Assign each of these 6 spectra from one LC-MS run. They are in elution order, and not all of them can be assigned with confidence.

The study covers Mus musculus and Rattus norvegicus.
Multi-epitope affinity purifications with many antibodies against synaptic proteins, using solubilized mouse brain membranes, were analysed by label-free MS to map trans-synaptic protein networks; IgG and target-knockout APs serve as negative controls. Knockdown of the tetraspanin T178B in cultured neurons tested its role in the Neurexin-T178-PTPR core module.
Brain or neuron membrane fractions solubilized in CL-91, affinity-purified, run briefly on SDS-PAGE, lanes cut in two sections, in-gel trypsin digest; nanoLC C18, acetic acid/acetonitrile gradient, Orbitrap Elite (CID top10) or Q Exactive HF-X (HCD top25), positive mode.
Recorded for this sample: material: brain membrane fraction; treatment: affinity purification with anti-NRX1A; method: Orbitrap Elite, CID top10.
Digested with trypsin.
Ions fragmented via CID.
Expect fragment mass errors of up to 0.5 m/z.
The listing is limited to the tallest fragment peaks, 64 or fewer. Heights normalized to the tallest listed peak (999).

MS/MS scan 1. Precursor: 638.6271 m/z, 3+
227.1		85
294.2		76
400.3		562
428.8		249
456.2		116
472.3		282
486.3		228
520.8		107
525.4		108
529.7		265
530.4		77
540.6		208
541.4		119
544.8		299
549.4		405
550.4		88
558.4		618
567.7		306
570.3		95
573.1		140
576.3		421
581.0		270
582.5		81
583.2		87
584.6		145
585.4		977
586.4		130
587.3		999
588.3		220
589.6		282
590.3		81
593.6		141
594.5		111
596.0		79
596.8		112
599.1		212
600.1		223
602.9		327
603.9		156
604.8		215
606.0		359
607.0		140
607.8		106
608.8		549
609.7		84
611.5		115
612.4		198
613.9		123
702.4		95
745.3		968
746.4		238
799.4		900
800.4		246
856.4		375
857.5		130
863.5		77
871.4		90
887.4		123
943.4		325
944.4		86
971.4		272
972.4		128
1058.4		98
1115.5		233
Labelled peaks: 587.3 -> y5, 294.2 -> y5++, 702.4 -> y6 +D, 799.4 -> y7 +P, 400.3 -> y7++, 856.4 -> y8 +G, 428.8 -> y8++, 943.4 -> y9 +S, 585.4 -> y11++ +PE, 456.2 -> b4, 745.3 -> b6 +C[Carbamidomethyl]E, 971.4 -> b8 +PE, 486.3 -> b8++, 1058.4 -> b9 +S, 529.7 -> b9++, 1115.5 -> b10 +G, 558.4 -> b10++, 570.3 -> y5-NH3, 520.8 -> b9-H2O++, 549.4 -> b10-H2O++, 472.3 -> y9++ or y4-H2O, 746.4 -> b6 isotope, 800.4 -> y7 isotope, 857.5 -> y8 isotope, 944.4 -> y9 isotope, 972.4 -> b8 isotope
Top hit: LRDAC[Carbamidomethyl]EPESGPDPS[Formyl]TVR, 25% or LRDAC[Carbamidomethyl]EPESGPDPST[Formyl]VR, 15%
Localization is not certain.

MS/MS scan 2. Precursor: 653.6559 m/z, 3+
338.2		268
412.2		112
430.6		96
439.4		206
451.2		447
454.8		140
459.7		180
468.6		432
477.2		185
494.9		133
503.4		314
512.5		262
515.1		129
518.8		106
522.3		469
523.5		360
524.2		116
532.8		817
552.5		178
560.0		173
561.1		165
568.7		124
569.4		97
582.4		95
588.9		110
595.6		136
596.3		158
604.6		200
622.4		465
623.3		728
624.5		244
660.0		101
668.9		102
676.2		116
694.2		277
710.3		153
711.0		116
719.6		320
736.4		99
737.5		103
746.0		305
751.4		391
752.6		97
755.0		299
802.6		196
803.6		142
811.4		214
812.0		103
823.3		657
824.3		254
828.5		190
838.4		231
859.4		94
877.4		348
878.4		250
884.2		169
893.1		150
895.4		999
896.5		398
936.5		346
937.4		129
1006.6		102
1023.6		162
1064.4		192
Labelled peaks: 338.2 -> y2 +YR, 451.2 -> y3 +L, 522.3 -> y4 +A, 623.3 -> y5 +T, 751.4 -> y6 +Q, 838.4 -> y7 +S, 895.4 -> y8 +G, 1023.6 -> y9 +Q, 512.5 -> y9++, 568.7 -> y10++ +L, 694.2 -> b7, 823.3 -> b8 +E, 412.2 -> b8++, 468.6 -> b9++ +L, 1064.4 -> b10 +Q, 532.8 -> b10++, 668.9 -> b13++ +GSQ, 719.6 -> b14++ +T, 755.0 -> b15++ +A, 811.4 -> b16++ +L, 893.1 -> b17++ +Y, 746.0 -> b15-H2O++, 936.5 -> y17++ or b9, 624.5 -> y5 isotope, 824.3 -> b8 isotope, 896.5 -> y8 isotope
Top hit: SPN[Deamidated]HGTVELQGSQTALYR, 85%

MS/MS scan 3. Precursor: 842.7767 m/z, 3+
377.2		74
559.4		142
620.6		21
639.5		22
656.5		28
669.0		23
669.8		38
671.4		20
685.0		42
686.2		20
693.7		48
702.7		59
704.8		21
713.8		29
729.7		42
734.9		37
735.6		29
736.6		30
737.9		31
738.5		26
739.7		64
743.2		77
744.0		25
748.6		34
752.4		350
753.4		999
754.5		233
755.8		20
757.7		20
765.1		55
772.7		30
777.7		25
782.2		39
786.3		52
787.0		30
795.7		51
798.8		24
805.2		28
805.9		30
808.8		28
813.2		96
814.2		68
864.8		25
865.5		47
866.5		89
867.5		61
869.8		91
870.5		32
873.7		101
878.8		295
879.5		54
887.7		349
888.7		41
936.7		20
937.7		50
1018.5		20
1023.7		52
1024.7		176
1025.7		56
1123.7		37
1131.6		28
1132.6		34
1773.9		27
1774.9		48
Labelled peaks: 559.4 -> y5, 656.5 -> y6 +P, 753.4 -> y7 +P, 377.2 -> y7++, 866.5 -> y8 +L, 937.7 -> y9 +A, 1024.7 -> y10 +S, 1123.7 -> y11 +V, 669.8 -> y13++ +SQ, 1018.5 -> b9, 1131.6 -> b10 +L, 1773.9 -> b17, 887.7 -> b17++, 878.8 -> b17-H2O++ or b17-NH3++, 754.5 -> y7 isotope, 867.5 -> y8 isotope, 1025.7 -> y10 isotope
Top hit: FSLYQHQGGLGSQVSALPPN[Deamidated]GLVR, 90%

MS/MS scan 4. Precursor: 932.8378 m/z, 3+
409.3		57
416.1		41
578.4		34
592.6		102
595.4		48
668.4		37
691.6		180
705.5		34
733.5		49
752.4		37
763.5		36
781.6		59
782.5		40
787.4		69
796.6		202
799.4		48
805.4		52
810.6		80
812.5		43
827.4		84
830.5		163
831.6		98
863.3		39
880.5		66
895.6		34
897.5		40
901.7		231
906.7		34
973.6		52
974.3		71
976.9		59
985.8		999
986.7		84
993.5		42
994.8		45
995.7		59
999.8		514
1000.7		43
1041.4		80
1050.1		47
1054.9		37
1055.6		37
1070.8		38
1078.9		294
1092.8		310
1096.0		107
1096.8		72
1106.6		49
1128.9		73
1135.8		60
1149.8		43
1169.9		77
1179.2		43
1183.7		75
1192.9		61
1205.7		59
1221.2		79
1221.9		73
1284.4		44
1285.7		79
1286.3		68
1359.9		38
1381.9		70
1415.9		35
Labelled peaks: 409.3 -> y3 +PHR, 733.5 -> y7, 830.5 -> y8 +P, 1183.7 -> y11 +PQQ, 592.6 -> y11++, 1381.9 -> y13 +PT, 691.6 -> y13++, 796.6 -> y15++ +PL, 901.7 -> y17++ +PL, 985.8 -> y19++ +PA, 1078.9 -> y21++ +GE, 1192.9 -> y23++ +S[Formyl]L, 1221.2 -> y24++ +G, 827.4 -> b8, 995.7 -> b10 +PA, 1092.8 -> b11 +P, 1205.7 -> b12 +L, 1415.9 -> b14 +PL, 812.5 -> y8-H2O, 831.6 -> y8 isotope
Top hit: LLEGS[Formyl]LGEPAPLPLPTPQQPPAGVPHR, 75% or [Formyl]-LLEGSLGEPAPLPLPTPQQPPAGVPHR, 10%
Localization is not certain.
Protein: Protein bassoon (Bsn, O88737) | Position in protein: 519-545

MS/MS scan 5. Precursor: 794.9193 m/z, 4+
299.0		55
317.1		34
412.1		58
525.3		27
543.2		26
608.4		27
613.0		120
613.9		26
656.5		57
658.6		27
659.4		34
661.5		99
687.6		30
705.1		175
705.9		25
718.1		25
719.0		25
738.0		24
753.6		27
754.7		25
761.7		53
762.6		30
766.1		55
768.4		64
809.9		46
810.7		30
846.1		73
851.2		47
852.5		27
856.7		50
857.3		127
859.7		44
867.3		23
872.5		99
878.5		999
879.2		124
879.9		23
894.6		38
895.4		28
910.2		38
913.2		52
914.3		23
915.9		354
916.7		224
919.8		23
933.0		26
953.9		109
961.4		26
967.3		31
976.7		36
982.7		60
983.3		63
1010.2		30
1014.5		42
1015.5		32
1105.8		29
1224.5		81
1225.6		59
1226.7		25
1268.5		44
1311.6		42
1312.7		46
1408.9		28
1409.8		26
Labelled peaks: 608.4 -> y6, 768.4 -> y7 +C[Carbamidomethyl], 1014.5 -> y9 +VM[Oxidation], 1224.5 -> y11 +PL, 613.0 -> y11++, 1311.6 -> y12 +S, 913.2 -> y17++, 1105.8 -> y20++ +KEK, 1268.5 -> y23++ +PLD, 878.5 -> y24+++ +P, 915.9 -> y25+++ +L, 543.2 -> b5, 1312.7 -> b24++, 525.3 -> b5-H2O, 953.9 -> y26+++ or b26+++, 1015.5 -> y9 isotope, 1225.6 -> y11 isotope
Top hit: DNSILPPLDKEKGETLLSPLVM[Oxidation]C[Carbamidomethyl]GPHGLK isolated at M+2, 98%

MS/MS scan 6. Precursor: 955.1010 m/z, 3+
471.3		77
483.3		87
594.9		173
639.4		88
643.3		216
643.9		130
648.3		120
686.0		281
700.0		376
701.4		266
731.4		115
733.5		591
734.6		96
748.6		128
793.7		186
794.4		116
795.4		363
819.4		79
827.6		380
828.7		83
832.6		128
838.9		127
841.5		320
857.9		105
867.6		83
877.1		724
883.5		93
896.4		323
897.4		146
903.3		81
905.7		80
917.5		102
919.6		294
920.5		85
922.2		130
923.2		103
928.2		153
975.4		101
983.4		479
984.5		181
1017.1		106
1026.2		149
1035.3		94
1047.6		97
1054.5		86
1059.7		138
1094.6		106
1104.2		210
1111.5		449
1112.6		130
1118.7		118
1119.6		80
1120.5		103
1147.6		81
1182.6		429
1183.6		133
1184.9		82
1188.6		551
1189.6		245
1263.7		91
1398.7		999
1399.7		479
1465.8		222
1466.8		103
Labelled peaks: 795.4 -> y7, 896.4 -> y8 +T, 983.4 -> y9 +S, 1111.5 -> y10 +Q, 1182.6 -> y11 +A, 1465.8 -> y13 +PW, 733.5 -> y13++, 903.3 -> y16++ +EPL, 1104.2 -> y19++ +HHQ, 471.3 -> b4, 794.4 -> b6 +WH, 1188.6 -> b9 +HQE, 594.9 -> b9++, 643.3 -> b10++ +P, 1398.7 -> b11 +L, 700.0 -> b11++, 748.6 -> b12++ +P, 841.5 -> b13++ +W, 877.1 -> b14++ +A, 1120.5 -> b19++, 1184.9 -> b20++ +Q, 639.4 -> b5-H2O, 1026.2 -> b17-H2O++, 1035.3 -> b17++ or y18++, 897.4 -> y8 isotope, 1112.6 -> y10 isotope, 1183.6 -> y11 isotope, 1189.6 -> b9 isotope, 1399.7 -> b11 isotope, 1466.8 -> y13 isotope
Top hit: C[Pyro-carbamidomethyl]ILTWHHQEPLPWAQSTGNQM[Oxidation]SSR, 70%